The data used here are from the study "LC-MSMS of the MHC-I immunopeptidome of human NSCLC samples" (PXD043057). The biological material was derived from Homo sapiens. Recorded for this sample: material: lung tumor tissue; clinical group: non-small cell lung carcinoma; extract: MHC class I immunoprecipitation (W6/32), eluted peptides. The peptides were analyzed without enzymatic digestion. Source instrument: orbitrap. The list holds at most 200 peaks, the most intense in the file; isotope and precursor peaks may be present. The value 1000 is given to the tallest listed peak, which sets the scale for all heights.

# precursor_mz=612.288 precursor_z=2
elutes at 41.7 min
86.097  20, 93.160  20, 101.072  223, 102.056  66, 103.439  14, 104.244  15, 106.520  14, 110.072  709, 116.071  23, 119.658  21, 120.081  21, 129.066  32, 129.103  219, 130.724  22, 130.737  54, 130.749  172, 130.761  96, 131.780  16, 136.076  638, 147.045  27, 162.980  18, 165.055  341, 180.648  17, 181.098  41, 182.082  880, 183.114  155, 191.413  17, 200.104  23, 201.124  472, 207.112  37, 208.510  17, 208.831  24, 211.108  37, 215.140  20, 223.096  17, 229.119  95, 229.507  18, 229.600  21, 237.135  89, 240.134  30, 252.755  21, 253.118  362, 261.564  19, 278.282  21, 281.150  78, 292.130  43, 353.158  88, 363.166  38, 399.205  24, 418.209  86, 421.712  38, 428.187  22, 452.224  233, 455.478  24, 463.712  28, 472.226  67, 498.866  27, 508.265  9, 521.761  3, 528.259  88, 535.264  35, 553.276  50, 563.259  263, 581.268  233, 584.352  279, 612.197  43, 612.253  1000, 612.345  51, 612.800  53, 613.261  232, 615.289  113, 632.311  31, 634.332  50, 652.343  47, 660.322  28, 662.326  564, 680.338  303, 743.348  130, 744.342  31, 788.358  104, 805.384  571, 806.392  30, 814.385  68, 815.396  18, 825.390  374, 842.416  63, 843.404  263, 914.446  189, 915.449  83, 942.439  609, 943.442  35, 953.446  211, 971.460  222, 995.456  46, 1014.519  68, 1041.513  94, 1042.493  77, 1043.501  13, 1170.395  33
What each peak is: y1 at 182.08, Imm-H at 110.07, Imm-Y at 136.08, b6-H2O at 662.33, a2 at 201.12, b7-H2O at 825.39, y2 at 253.12, b6 at 680.34, b5-H2O at 563.26, b7 at 843.40, internal VSQH at 452.22, b5 at 581.27, Imm-Q at 101.07, b8 at 971.46, b8-H2O at 953.45, b2 at 229.12, internal HV at 237.14, internal SQH at 353.16, internal QHVY at 528.26, b9 at 1042.49, a1 at 102.06, a5 at 553.28, a6 at 652.34, y8 at 995.46, internal YQ at 292.13, y3-H2O at 363.17, b2-H2O at 211.11, internal QA at 200.10, b9 iso1 at 1043.50
Potential peptides: {"EVSQHVYQAY": 0.99}
Modifications: none
Chemical formula: C55H78N14O18
Share of listed intensity explained: 53%
Cleavages seen: 6 of 9
Protein match: AP-1 complex subunit beta-1 (AP1B1, Q10567)
Residues: 934-943
Precursor neutral mass: 1222.561 Da